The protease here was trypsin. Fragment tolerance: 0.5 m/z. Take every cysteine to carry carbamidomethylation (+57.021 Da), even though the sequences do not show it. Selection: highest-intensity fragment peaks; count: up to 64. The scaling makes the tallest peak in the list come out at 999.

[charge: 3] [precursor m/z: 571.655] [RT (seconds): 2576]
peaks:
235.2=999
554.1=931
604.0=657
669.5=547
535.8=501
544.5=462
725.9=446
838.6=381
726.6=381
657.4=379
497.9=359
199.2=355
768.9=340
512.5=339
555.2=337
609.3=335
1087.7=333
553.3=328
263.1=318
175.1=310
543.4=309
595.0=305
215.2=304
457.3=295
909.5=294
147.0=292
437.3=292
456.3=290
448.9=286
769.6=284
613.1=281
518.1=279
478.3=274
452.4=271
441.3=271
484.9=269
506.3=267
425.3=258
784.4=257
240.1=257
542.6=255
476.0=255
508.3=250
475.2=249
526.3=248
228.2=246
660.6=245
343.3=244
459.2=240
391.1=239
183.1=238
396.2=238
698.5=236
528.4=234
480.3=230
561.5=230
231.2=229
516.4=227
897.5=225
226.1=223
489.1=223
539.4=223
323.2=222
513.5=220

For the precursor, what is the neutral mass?
Neutral mass: 1711.943 Da; formula: (m/z − 1.00728) × 3.

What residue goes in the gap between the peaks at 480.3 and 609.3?
With a residue mass of 129.0, glutamate (E) matches the gap of 129.0.

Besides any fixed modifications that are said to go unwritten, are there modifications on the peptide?
No, nothing to report.

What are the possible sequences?
YVLLEEKTKELGYK (0.99)

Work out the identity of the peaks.
y1: 147.0
a2: 235.2
b2: 263.1
y4: 480.3
b8^2 or b4: 489.1
y9-H2O^2: 539.4
b9^2: 553.3
y5: 609.3
y10^2: 613.1
y11^2: 669.5
y12^2: 725.9
b13^2: 784.4
y7: 838.6

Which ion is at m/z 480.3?
m/z 480.3: y4, the last 4 residues (LGYK), charge 1+.

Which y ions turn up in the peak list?
y1, y4, y5, y7, y10, y11 and y12.

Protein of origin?
Alpha-2-macroglobulin receptor-associated protein (Lrpap1, P55302), residues 327 to 340.

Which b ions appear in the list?
b2, b9 and b13.